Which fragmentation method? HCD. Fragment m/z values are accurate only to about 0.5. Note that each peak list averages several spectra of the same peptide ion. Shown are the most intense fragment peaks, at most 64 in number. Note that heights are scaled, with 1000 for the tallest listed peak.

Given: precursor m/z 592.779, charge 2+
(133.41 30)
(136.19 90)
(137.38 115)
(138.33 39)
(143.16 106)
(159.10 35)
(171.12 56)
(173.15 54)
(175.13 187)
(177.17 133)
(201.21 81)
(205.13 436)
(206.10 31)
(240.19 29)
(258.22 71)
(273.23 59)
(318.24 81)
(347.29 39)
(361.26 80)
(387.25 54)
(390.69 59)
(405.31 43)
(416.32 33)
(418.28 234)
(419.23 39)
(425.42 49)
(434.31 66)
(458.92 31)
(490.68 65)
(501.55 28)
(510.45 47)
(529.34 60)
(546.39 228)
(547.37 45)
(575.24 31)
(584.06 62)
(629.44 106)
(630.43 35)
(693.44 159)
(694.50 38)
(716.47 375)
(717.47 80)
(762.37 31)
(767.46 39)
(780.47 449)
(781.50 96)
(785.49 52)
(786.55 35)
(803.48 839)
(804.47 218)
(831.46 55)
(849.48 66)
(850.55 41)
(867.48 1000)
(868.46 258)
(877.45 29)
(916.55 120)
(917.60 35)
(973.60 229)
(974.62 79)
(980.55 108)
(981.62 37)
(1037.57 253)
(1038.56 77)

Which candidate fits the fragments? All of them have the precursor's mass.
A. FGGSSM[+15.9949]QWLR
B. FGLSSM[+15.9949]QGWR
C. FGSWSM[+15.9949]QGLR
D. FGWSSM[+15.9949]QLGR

Option: B; peptide: FGLSSM[+15.9949]QGWR. Looking at matched b and y ions, we get 6 for A, 17 for B, 5 for C and 6 for D.

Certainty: 99%
Ions assigned: 175.13 = y1 +R; 361.26 = y2 +W; 418.28 = y3 +G; 546.39 = y4 +Q; 693.44 = y5 +M[+15.9949]; 347.29 = y5++; 780.47 = y6 +S; 867.48 = y7 +S; 434.31 = y7++; 980.55 = y8 +L; 1037.57 = y9 +G; 205.13 = b2 +FG; 318.24 = b3 +L; 405.31 = b4 +S; 767.46 = b7 +SM[+15.9949]Q; 529.34 = y4-NH3; 762.37 = y6-H2O; 849.48 = y7-H2O; 387.25 = b4-H2O; 177.17 = a2; 159.10 = imm. W; 419.23 = y3 iso1; 547.37 = y4 iso1; 694.50 = y5 iso1; 781.50 = y6 iso1; 850.55 = y7-H2O iso1; 868.46 = y7 iso1; 981.62 = y8 iso1; 1038.56 = y9 iso1